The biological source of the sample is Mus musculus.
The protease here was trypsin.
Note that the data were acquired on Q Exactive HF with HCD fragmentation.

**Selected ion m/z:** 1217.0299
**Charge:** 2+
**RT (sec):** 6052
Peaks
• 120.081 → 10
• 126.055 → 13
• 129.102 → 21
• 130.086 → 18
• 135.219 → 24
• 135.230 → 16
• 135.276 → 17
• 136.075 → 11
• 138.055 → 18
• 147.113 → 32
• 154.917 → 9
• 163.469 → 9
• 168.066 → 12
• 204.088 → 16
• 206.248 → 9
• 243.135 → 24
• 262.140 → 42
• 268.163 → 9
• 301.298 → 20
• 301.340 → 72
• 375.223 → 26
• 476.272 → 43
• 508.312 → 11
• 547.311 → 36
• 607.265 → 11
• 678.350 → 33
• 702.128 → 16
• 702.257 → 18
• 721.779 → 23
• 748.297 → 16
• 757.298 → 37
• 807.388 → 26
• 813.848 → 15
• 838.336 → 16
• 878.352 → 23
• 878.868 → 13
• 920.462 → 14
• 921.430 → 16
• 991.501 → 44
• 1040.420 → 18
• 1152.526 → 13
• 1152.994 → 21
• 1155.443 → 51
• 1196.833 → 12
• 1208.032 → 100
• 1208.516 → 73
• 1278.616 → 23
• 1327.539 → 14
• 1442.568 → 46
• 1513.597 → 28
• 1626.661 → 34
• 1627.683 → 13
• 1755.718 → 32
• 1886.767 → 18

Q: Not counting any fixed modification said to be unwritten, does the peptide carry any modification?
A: No, nothing to report.

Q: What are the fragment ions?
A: 147.113 is y1 | 262.140 is y2 | 375.223 is y3 | 476.272 is y4 | 547.311 is y5 | 678.350 is y6 | 807.388 is y7 | 920.462 is y8 | 991.501 is y9 | 1278.616 is y12 | 1152.526 is y20²⁺ | 838.336 is b6 | 1040.420 is b8 | 1155.443 is b9 | 1327.539 is b11 | 1442.568 is b12 | 721.779 is b12²⁺ | 1513.597 is b13 | 757.298 is b13²⁺ | 1626.661 is b14 | 813.848 is b14²⁺ | 1755.718 is b15 | 878.352 is b15²⁺ | 1886.767 is b16 | 129.102 is y1-H2O | 130.086 is y1-NH3 | 748.297 is b13-H2O²⁺ | 1208.032 is p-H2O²⁺ | 1208.516 is p-NH3²⁺ | 243.135 is internal IE | 136.075 is imm Y

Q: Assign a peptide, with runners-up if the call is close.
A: ERYMEEMADTADAIEMATLDK, secure

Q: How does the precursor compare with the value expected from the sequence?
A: The calculated value is m/z 1217.0346, and the resulting error is -3.8 ppm.

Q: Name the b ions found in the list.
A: b6, b8, b9, b11, b12, b13, b14, b15 and b16.

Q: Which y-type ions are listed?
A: y1, y2, y3, y4, y5, y6, y7, y8, y9, y12 and y20.